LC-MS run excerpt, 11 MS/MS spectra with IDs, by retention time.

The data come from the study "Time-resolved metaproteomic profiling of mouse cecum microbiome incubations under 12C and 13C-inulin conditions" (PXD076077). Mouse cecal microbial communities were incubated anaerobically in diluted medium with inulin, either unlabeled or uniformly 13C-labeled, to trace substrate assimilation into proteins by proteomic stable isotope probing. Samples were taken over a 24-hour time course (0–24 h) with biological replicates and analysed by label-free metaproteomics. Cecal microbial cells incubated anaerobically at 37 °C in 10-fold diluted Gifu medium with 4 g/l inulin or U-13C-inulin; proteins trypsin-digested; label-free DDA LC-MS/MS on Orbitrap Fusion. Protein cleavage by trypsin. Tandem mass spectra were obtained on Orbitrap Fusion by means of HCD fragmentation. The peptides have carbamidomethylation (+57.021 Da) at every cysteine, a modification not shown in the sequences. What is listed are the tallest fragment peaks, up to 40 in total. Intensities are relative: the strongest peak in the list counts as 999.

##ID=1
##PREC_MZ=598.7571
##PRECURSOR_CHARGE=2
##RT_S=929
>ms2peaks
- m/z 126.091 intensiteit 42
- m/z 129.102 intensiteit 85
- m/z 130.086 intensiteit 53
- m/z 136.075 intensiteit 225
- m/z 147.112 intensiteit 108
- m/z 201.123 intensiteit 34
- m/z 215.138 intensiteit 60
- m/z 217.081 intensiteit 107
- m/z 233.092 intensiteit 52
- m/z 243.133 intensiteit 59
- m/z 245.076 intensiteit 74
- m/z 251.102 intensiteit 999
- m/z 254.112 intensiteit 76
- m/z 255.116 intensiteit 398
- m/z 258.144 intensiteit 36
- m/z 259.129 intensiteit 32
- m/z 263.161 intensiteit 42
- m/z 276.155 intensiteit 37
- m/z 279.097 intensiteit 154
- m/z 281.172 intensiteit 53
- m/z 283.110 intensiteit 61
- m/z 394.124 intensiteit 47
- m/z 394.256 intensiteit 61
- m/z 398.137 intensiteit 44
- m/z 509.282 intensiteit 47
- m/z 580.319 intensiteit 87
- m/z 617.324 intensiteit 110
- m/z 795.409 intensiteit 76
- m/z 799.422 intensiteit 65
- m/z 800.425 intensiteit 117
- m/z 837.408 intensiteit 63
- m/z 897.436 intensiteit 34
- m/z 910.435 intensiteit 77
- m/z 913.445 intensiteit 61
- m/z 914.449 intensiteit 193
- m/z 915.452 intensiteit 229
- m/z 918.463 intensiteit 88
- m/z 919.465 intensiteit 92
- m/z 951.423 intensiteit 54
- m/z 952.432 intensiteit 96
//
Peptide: DEDGYGGINEK
How sure: 99%
Intensity explained: 23%
Cleavages seen: 5 of 10
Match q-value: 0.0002
Precursor neutral mass: 1195.500 Da
Order taken from the database: D1-E2, G4-Y5, G6-N9
Fragment matches: 147.11 = y1 | 276.16 = y2 | 617.32 = y6 | 837.41 = y8 | 952.43 = y9 | 245.08 = b2 | 129.10 = y1-18 | 130.09 = y1-17 | 258.14 = y2-18 | 259.13 = y2-17 | 217.08 = a2 | 136.08 = immonium Y

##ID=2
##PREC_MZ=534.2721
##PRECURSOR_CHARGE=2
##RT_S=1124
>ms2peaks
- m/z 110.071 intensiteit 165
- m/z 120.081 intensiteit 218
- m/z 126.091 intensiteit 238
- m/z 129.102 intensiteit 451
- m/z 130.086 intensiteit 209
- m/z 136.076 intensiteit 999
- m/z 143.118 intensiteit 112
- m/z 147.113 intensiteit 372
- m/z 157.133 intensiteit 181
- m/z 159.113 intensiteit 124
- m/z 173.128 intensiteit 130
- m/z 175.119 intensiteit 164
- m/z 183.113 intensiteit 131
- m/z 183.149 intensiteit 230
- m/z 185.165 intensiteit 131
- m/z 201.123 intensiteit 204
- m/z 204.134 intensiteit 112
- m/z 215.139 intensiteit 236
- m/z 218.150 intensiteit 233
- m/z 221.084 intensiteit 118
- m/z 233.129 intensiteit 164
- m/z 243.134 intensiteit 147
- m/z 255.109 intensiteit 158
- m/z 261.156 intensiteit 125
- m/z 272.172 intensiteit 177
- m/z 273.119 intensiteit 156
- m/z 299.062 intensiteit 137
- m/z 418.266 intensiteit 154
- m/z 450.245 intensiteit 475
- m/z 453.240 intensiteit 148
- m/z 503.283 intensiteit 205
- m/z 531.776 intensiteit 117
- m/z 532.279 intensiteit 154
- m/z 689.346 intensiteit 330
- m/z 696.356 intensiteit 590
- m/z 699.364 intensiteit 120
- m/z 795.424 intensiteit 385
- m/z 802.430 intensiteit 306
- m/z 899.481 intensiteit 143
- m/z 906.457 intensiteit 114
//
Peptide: GSQVYDSLAK
How sure: 99%
Intensity explained: 46%
Cleavages seen: 5 of 9
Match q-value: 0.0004
Precursor neutral mass: 1066.530 Da
Order taken from the database: G1-Q3, Y5-D6, S7-L8
Fragment matches: 147.11 = y1 | 218.15 = y2 | 418.27 = y4 | 696.36 = y6 | 795.42 = y7 | 273.12 = b3 | 129.10 = y1-18 | 130.09 = y1-17 | 201.12 = y2-17 | 906.46 = y8-17 | 453.24 = y8-18^2 | 255.11 = b3-18 | 136.08 = immonium Y

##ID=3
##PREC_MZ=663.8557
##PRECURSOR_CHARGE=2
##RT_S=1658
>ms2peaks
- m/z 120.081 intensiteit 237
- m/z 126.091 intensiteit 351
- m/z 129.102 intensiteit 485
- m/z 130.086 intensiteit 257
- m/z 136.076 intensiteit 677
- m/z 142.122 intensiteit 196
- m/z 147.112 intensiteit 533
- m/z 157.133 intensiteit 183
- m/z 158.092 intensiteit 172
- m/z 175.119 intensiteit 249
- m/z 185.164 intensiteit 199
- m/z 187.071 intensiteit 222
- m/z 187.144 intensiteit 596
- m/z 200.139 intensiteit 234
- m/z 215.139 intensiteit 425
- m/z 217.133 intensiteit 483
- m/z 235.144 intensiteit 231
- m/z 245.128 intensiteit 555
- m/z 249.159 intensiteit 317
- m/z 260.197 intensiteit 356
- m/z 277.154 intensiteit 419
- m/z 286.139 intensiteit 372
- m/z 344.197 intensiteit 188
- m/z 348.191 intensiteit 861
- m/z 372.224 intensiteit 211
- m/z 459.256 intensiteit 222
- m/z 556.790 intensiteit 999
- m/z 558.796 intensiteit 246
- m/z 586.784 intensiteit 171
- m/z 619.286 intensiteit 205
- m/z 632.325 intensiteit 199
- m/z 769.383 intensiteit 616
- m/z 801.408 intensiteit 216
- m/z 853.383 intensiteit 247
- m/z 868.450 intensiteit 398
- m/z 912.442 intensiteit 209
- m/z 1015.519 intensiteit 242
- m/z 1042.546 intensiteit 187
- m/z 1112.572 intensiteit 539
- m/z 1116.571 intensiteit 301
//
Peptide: LTPFVHENELK
How sure: 99%
Intensity explained: 52%
Cleavages seen: 7 of 10
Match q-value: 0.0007
Precursor neutral mass: 1325.697 Da
Order taken from the database: L1-T2, E7-E9
Fragment matches: 147.11 = y1 | 260.20 = y2 | 632.33 = y5 | 769.38 = y6 | 868.45 = y7 | 1015.52 = y8 | 1112.57 = y9 | 556.79 = y9^2 | 215.14 = b2 | 459.26 = b4 | 129.10 = y1-18 | 130.09 = y1-17 | 187.14 = a2 | 217.13 = PF-28 internal | 245.13 = PF internal | 344.20 = PFV internal | 120.08 = immonium F

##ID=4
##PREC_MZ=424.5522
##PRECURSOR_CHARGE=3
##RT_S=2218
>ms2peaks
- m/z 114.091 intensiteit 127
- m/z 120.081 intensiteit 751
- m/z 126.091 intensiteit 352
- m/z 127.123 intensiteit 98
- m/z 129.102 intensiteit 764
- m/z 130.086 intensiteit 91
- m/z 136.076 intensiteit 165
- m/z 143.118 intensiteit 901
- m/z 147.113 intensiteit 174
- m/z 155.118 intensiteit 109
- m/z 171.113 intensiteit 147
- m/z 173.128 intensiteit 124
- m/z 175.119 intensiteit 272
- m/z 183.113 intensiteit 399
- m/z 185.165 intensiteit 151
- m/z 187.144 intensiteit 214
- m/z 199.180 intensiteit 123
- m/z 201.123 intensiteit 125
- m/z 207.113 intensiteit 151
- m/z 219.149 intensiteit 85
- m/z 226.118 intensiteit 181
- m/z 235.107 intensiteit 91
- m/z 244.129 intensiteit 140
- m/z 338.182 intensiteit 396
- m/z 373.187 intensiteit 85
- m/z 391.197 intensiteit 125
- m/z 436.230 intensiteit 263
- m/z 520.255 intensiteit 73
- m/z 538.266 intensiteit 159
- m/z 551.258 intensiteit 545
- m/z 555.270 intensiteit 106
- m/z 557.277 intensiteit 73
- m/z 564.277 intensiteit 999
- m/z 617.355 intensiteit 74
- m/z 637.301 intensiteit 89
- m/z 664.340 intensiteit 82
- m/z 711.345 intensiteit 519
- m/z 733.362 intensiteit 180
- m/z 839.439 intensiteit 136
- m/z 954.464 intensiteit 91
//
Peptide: AVFDKFPEYR
How sure: 99%
Intensity explained: 49%
Cleavages seen: 7 of 9
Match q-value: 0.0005
Precursor neutral mass: 1270.635 Da
Order taken from the database: A1-V2, P7-E8
Fragment matches: 175.12 = y1 | 338.18 = y2 | 564.28 = y4 | 711.35 = y5 | 839.44 = y6 | 954.46 = y7 | 171.11 = b2 | 143.12 = a2 | 244.13 = DK internal | 391.20 = FDK internal | 538.27 = FDKF internal | 120.08 = immonium F | 136.08 = immonium Y

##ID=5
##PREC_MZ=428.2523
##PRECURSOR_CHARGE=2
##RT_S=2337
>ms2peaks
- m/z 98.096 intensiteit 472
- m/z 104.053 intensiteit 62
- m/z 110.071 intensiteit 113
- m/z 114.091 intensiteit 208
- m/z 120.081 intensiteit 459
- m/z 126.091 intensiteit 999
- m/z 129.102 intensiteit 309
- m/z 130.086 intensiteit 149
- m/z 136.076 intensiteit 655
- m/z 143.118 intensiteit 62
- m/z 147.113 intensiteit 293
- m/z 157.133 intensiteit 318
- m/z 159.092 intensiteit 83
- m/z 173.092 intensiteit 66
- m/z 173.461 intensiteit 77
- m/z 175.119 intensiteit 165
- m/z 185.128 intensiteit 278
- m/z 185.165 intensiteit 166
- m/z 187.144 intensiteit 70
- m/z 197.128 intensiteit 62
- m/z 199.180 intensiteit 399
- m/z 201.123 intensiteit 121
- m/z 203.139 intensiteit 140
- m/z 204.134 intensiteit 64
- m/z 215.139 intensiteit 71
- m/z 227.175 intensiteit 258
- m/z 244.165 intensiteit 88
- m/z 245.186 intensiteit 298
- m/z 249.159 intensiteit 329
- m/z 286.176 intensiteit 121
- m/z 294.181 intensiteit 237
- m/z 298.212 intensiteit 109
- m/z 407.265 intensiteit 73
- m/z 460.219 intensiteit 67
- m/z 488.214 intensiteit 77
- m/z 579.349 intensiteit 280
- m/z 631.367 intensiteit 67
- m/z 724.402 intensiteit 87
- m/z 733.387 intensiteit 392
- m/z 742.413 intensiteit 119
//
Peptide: LYTALFK
How sure: 98%
Intensity explained: 37%
Cleavages seen: 5 of 6
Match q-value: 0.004
Precursor neutral mass: 854.490 Da
Order taken from the database: T3-A4
Fragment matches: 147.11 = y1 | 294.18 = y2 | 407.27 = y3 | 579.35 = y5 | 742.41 = y6 | 129.10 = y1-18 | 130.09 = y1-17 | 724.40 = y6-18 | 249.16 = a2 | 286.18 = TAL internal | 120.08 = immonium F | 136.08 = immonium Y

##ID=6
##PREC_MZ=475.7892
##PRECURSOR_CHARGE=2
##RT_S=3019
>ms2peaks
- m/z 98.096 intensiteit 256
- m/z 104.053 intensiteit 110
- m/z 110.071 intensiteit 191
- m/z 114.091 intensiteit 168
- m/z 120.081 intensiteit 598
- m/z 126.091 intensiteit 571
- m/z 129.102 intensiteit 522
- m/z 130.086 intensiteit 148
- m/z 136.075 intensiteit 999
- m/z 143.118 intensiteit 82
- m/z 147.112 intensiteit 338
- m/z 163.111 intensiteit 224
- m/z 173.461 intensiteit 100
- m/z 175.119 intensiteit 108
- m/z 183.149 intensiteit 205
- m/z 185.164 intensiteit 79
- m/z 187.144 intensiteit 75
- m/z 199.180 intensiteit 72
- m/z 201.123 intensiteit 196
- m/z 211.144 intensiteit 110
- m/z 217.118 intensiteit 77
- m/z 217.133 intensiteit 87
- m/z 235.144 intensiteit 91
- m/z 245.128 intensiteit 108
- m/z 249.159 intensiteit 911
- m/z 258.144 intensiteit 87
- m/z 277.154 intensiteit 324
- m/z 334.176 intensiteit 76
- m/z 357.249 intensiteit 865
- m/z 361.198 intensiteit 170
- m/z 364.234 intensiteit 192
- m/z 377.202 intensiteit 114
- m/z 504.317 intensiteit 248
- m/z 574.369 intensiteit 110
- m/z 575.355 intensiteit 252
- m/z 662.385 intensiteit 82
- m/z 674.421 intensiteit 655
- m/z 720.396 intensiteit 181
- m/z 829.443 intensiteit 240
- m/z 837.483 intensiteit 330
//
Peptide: IYVAFPIK
How sure: 99%
Intensity explained: 65%
Cleavages seen: 6 of 7
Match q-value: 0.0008
Precursor neutral mass: 949.564 Da
Order taken from the database: P6-I7
Fragment matches: 147.11 = y1 | 357.25 = y3 | 504.32 = y4 | 575.36 = y5 | 674.42 = y6 | 837.48 = y7 | 277.15 = b2 | 129.10 = y1-18 | 130.09 = y1-17 | 249.16 = a2 | 183.15 = PI-28 internal | 211.14 = PI internal | 217.13 = FP-28 internal | 245.13 = FP internal | 334.18 = YVA internal | 120.08 = immonium F | 136.08 = immonium Y

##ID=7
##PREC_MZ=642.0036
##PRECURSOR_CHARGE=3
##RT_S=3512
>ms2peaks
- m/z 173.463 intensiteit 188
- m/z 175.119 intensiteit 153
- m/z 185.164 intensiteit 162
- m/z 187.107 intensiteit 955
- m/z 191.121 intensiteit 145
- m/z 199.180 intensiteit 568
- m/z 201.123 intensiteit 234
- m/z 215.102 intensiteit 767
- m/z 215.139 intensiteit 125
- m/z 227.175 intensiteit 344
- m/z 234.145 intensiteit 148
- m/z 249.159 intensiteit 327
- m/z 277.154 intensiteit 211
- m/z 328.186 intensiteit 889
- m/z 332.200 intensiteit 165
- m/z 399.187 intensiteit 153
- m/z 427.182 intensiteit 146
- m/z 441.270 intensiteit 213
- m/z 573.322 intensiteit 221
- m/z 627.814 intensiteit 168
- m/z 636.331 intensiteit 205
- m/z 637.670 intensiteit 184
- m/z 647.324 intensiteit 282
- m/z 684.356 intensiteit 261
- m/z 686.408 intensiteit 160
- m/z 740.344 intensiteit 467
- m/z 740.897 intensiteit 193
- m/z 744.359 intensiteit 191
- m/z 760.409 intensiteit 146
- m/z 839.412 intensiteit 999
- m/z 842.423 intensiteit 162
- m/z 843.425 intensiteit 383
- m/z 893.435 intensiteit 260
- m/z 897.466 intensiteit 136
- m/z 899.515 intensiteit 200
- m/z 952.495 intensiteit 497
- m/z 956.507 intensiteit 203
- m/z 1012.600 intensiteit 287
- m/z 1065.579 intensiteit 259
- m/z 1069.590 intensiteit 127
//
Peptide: QSDLLLDIEHLHTAYR
How sure: 90%
Intensity explained: 14%
Cleavages seen: 7 of 15
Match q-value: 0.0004
Precursor neutral mass: 1922.989 Da
Order taken from the database: Q1-L4, D7-E9, H12-Y15
Fragment matches: 175.12 = y1 | 647.32 = y5 | 760.41 = y6 | 897.47 = y7 | 627.81 = y10^2 | 684.36 = y11^2 | 740.90 = y12^2 | 427.18 = b4-17 | 636.33 = prec-17^3

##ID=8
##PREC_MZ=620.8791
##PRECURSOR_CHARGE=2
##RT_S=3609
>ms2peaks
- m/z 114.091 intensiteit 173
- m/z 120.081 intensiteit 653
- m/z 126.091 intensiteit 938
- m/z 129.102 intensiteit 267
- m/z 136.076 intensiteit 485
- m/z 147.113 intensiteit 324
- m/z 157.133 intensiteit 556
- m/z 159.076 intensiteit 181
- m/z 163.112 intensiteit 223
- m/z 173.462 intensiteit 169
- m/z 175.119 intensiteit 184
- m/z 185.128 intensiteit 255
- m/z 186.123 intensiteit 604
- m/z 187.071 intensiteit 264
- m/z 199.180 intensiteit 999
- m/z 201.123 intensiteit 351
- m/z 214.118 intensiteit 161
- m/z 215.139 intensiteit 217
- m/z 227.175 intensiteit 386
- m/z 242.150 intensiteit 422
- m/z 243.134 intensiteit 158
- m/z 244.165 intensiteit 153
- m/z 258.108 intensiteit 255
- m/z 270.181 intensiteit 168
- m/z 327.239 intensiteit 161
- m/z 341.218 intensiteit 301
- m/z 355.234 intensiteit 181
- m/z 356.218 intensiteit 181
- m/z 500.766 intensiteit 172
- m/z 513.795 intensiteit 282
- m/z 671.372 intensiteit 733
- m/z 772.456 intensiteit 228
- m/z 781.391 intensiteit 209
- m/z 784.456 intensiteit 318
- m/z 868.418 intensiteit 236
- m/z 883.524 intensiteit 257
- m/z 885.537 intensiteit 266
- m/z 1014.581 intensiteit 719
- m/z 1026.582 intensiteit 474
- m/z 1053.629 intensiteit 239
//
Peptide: LIELVNVALEK
How sure: 90%
Intensity explained: 25%
Cleavages seen: 4 of 10
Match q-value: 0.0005
Precursor neutral mass: 1239.744 Da
Order taken from the database: V5-E10
Fragment matches: 147.11 = y1 | 772.46 = y7 | 885.54 = y8 | 1014.58 = y9 | 227.18 = b2 | 356.22 = b3 | 129.10 = y1-18 | 199.18 = a2

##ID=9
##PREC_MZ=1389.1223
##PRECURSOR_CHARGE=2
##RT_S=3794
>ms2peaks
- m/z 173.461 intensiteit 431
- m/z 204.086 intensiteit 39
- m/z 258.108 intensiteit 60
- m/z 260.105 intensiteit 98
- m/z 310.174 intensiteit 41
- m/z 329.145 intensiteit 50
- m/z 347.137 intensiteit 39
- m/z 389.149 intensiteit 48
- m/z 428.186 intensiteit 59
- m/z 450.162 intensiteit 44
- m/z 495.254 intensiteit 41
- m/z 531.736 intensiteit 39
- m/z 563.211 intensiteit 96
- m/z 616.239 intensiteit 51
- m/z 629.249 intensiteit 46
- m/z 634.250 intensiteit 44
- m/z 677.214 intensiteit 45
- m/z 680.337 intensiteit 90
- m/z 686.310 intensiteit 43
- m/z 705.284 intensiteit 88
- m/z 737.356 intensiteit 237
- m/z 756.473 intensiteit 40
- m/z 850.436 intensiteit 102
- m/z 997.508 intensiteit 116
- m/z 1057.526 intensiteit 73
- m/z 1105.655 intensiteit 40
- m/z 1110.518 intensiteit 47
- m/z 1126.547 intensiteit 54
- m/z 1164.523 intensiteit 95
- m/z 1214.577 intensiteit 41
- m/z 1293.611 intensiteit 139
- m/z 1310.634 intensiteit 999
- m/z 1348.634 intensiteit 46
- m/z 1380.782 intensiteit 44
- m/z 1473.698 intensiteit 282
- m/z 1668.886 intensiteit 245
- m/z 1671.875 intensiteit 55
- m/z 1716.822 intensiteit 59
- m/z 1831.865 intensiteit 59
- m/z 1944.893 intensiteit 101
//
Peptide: SSMQEAAQNDELYPSEFLGGQNAYK
How sure: 99%
Intensity explained: 64%
Cleavages seen: 13 of 24
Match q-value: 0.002
Precursor neutral mass: 2776.230 Da
Order taken from the database: S1-E5, N9-L12, P14-S15, G20-Q21, N22-A23, Y24-K25
Fragment matches: 310.17 = y2 | 495.25 = y4 | 680.34 = y6 | 737.36 = y7 | 850.44 = y8 | 997.51 = y9 | 1126.55 = y10 | 1310.63 = y12 | 1473.70 = y13 | 1944.89 = y17 | 563.21 = b5 | 634.25 = b6 | 705.28 = b7 | 1293.61 = y12-17 | 616.24 = b6-18 | 258.11 = QE internal | 260.11 = MQ internal | 329.15 = QEA internal | 347.14 = SMQ internal | 389.15 = MQE internal

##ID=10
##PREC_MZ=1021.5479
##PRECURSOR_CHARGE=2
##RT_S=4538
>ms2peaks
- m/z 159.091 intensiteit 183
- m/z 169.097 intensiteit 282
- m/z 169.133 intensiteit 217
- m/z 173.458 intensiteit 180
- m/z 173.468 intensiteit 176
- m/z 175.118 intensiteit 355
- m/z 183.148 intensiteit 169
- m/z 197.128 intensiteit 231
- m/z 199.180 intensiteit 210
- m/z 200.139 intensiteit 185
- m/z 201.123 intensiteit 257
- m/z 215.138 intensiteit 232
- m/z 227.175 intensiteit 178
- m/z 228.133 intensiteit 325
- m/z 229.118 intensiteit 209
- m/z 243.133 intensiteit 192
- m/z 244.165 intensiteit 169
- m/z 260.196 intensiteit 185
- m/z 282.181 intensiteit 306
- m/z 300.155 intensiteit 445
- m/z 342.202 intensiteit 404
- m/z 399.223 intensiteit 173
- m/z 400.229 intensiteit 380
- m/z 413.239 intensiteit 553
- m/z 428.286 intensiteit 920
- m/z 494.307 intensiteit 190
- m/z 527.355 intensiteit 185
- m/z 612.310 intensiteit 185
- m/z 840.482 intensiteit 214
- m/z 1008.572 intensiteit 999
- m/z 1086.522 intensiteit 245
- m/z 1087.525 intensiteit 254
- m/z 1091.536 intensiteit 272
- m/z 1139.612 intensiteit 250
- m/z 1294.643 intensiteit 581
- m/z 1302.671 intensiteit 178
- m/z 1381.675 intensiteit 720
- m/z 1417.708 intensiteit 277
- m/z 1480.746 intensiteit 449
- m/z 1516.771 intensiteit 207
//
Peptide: LLDAIVDYMPAPTDVPAIK
How sure: 99%
Intensity explained: 46%
Cleavages seen: 12 of 18
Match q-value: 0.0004
Precursor neutral mass: 2041.081 Da
Order taken from the database: P10-A11, P12-D14, P16-A17, I18-K19
Fragment matches: 260.20 = y2 | 428.29 = y4 | 527.36 = y5 | 840.48 = y8 | 1008.57 = y10 | 1139.61 = y11 | 1302.67 = y12 | 1417.71 = y13 | 1516.77 = y14 | 227.18 = b2 | 342.20 = b3 | 413.24 = b4 | 199.18 = a2 | 282.18 = PAI internal | 300.16 = LDA internal | 399.22 = DAIV internal

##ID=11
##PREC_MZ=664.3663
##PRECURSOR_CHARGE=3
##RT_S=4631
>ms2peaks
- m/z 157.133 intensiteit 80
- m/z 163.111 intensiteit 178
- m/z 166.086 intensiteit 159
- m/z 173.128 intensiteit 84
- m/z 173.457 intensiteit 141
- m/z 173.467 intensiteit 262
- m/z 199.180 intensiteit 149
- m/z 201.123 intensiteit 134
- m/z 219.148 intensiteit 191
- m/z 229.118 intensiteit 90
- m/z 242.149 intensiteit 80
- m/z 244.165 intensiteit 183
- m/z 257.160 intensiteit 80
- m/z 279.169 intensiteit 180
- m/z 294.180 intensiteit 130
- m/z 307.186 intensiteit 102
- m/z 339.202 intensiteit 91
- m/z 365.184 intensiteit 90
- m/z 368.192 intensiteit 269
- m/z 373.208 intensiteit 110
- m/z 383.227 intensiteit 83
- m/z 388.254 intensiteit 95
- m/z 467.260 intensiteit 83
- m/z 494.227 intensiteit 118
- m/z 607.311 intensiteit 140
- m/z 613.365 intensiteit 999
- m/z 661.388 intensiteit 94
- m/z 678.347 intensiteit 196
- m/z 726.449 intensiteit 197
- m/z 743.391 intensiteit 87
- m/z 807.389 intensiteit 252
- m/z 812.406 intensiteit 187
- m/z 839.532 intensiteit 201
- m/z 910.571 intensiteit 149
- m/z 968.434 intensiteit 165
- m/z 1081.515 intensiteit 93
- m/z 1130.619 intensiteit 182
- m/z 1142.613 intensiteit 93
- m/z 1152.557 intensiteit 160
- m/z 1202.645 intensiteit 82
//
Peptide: VFGYSDLEGLALIPQLQK
How sure: 90%
Intensity explained: 42%
Cleavages seen: 6 of 17
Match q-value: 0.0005
Precursor neutral mass: 1990.077 Da
Order taken from the database: V1-G9, P14-Q15, L16-K18
Fragment matches: 388.25 = y3 | 613.37 = y5 | 307.19 = y5^2 | 726.45 = y6 | 839.53 = y7 | 910.57 = y8 | 968.43 = b9 | 1081.52 = b10 | 1152.56 = b11 | 257.16 = y2-18 | 219.15 = a2 | 242.15 = GLA internal | 339.20 = IPQ internal | 467.26 = PQLQ internal